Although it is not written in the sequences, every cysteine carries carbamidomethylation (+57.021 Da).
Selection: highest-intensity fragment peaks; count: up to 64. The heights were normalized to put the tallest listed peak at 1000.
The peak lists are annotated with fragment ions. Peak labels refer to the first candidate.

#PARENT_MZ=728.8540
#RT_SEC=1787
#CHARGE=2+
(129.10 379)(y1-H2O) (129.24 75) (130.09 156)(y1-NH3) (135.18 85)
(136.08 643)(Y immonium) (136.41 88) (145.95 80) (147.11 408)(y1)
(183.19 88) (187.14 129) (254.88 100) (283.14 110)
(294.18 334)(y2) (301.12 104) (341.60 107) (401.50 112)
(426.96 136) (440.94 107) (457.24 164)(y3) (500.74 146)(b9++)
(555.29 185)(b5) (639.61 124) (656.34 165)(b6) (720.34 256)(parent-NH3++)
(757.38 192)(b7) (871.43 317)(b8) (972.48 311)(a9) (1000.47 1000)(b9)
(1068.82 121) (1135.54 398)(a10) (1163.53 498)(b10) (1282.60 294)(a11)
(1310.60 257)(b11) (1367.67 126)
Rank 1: [+26.0157]-RISGDTTNEYFK
Probability correct: 60%

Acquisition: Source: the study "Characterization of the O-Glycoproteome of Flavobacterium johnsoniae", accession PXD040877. Sample source (organism): Flavobacterium johnsoniae UW101. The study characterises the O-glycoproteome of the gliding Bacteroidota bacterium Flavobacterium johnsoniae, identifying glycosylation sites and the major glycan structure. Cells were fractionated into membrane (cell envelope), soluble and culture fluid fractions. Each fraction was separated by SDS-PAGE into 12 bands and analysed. Recorded for this sample: strain: UW101; extract: SDS-PAGE gel bands, trypsin digest. The enzyme used for digestion was trypsin. Instrument for these spectra: Orbitrap Fusion Lumos.